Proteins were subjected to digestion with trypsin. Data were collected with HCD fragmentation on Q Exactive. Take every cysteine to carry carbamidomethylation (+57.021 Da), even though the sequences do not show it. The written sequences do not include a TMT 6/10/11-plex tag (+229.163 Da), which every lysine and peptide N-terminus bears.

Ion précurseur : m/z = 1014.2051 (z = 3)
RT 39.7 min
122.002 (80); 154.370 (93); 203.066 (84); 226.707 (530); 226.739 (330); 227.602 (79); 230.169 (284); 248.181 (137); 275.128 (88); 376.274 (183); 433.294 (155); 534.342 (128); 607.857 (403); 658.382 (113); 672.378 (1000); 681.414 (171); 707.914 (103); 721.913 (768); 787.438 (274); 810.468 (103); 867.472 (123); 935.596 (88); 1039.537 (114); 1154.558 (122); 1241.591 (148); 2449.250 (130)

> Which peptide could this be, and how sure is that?
  KDLGINDEVMLLSDGN[Deamidated]GEFTGK: 0.98

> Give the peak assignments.
203.066 is internal SD | 230.169 is tag ion | 376.274 is y1 | 433.294 is y2 | 534.342 is y3 | 607.857 is b7++ | 672.378 is b8++ | 681.414 is y4 | 721.913 is b9++ | 787.438 is b10++ | 867.472 is y6 | 1039.537 is y8 | 1154.558 is y9 | 1241.591 is y10